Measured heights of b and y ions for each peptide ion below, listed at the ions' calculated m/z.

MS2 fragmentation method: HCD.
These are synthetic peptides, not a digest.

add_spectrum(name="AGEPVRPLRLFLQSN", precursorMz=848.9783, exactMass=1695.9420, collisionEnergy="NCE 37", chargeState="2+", MZ=np.array([129.066,133.061,220.093,258.108,348.151,355.161,454.230,488.788,545.330,610.331,618.864,675.406,720.428,739.436,782.952,820.468,877.489,1087.626]), relInt=np.array([20,33,32,26,16,15,6,39,6,48,13,11,100,29,27,5,6,71]), ion=["b2","y1","y2","b3","y3","b4","b5","b9²⁺","b10²⁺","b6","b11²⁺","b12²⁺","y12²⁺","b13²⁺","b14²⁺","b8","y7","y9"])

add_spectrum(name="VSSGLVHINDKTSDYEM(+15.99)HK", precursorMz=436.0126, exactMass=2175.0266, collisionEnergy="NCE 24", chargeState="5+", MZ=np.array([147.113,187.108,545.247,560.250,578.270,634.972,663.983,692.296,748.838,817.367]), relInt=np.array([16,8,35,8,28,100,50,19,13,12]), ion=["y1","b2","y13³⁺","y4","y14³⁺","y16³⁺","y17³⁺","y11²⁺","y12²⁺","y13²⁺"])

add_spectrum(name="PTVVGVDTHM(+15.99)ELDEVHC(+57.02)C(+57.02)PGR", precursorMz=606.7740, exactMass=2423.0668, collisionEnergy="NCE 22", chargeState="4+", MZ=np.array([175.119,199.108,298.176,393.660,397.245,443.195,507.716,586.245,592.614,668.361,676.617,705.832,709.640,742.663,759.810,770.353,776.345]), relInt=np.array([3,23,8,4,17,28,13,93,8,27,81,5,91,100,7,26,61]), ion=["y1","b2","b3","y6²⁺","b4","y7²⁺","y8²⁺","y14³⁺","b16³⁺","b7","y17³⁺","b13²⁺","y18³⁺","y19³⁺","y12²⁺","b14²⁺","y20³⁺"])

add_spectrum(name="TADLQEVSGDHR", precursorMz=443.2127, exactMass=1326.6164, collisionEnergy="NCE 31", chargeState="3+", MZ=np.array([173.092,175.119,242.617,286.133,288.119,312.178,335.667,401.203,427.205,464.218,484.226,520.760,529.262,571.258,578.273,613.792,670.327,757.373,799.369,927.428]), relInt=np.array([41,24,3,16,30,99,6,9,4,10,27,10,6,100,17,6,38,3,35,10]), ion=["b2","y1","y4²⁺","y5²⁺","b3","y2","y6²⁺","b4","y3","y8²⁺","y4","y9²⁺","b5","y5","y10²⁺","y11²⁺","y6","b7","y7","y8"])

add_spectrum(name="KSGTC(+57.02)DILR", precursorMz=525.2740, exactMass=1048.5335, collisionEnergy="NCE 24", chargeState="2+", MZ=np.array([175.119,216.134,273.156,288.203,389.200,401.287,461.227,649.261,676.345,762.345,777.392,834.414,875.429,921.446]), relInt=np.array([8,6,1,2,1,20,3,13,6,2,4,29,6,100]), ion=["y1","b2","b3","y2","y6²⁺","y3","y8²⁺","b6","y5","b7","y6","y7","b8","y8"])

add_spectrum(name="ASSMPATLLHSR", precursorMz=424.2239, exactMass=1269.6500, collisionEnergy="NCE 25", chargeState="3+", MZ=np.array([159.076,175.119,246.108,262.151,363.716,399.210,447.761,512.294,513.282,556.798,600.314,625.378,726.426,797.463,894.516]), relInt=np.array([8,3,1,3,4,7,100,9,11,8,6,6,12,8,21]), ion=["b2","y1","b3","y2","y6²⁺","y3","y8²⁺","y4","y9²⁺","y10²⁺","y11²⁺","y5","y6","y7","y8"])

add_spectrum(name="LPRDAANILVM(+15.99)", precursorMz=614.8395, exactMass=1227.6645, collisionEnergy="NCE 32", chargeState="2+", MZ=np.array([166.053,265.122,367.245,369.698,378.206,426.240,482.272,482.782,491.290,553.309,624.346,738.389,851.473,964.557,1063.626]), relInt=np.array([100,72,2,19,7,20,2,2,1,2,6,80,84,82,27]), ion=["y1","y2","b3","b7²⁺","y3","b8²⁺","b4","b9²⁺","y4","b5","b6","b7","b8","b9","b10"])

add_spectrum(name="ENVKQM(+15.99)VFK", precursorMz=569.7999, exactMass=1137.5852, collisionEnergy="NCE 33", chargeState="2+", MZ=np.array([147.113,244.093,294.181,343.161,373.679,393.250,398.723,423.213,448.257,471.256,505.279,540.285,599.315,668.344,746.350,796.439,845.419,895.507,992.487]), relInt=np.array([95,93,100,13,9,15,14,4,14,6,23,22,10,32,17,49,13,16,6]), ion=["y1","b2","y2","b3","b6²⁺","y3","y6²⁺","b7²⁺","y7²⁺","b4","y8²⁺","y4","b5","y5","b6","y6","b7","y7","b8"])

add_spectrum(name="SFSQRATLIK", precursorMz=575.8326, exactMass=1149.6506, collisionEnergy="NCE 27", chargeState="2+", MZ=np.array([147.113,235.108,260.197,322.140,339.172,373.281,389.696,415.266,446.238,458.782,474.329,502.780,532.317,545.366,606.299,677.337,701.467,778.384,829.525,891.468,916.557,1004.552]), relInt=np.array([100,17,46,2,1,9,9,1,20,19,3,6,8,4,6,5,3,19,3,89,19,84]), ion=["y1","b2","y2","b3","b6²⁺","y3","b7²⁺","y7²⁺","b8²⁺","y8²⁺","y4","b9²⁺","y9²⁺","y5","b5","b6","y6","b7","y7","b8","y8","b9"])

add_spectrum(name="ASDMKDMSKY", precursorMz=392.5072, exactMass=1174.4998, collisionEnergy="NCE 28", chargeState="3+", MZ=np.array([159.076,182.081,199.108,274.103,310.176,386.189,397.208,451.709,497.720,509.223,528.249,552.739,643.276,648.266,771.371,902.411]), relInt=np.array([23,44,5,4,14,19,19,59,2,56,17,100,36,2,33,9]), ion=["b2","y1","y3²⁺","b3","y2","y6²⁺","y3","y7²⁺","b9²⁺","y8²⁺","y4","y9²⁺","y5","b6","y6","y7"])

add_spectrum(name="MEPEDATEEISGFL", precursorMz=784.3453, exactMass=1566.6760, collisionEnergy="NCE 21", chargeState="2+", MZ=np.array([132.102,261.090,279.170,336.192,423.224,536.308,665.350,673.250,774.297,794.393,895.441,903.340,1032.383,1145.467,1232.499,1289.520,1307.600,1436.589]), relInt=np.array([22,33,77,38,86,33,39,39,51,30,30,40,80,100,46,95,24,19]), ion=["y1","b2","y2","y3","y4","y5","y6","b6","b7","y7","y8","b8","b9","b10","b11","b12","y12","b13"])

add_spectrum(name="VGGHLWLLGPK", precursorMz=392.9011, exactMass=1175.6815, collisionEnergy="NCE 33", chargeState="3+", MZ=np.array([147.113,157.097,244.166,301.187,351.178,414.271,464.262,482.292,510.803,527.355,539.314,650.341,713.434,763.425,826.519,963.577]), relInt=np.array([16,3,56,100,8,57,7,56,9,38,48,6,100,5,73,2]), ion=["y1","b2","y2","y3","b4","y4","b5","y8²⁺","y9²⁺","y5","y10²⁺","b6","y6","b7","y7","y8"])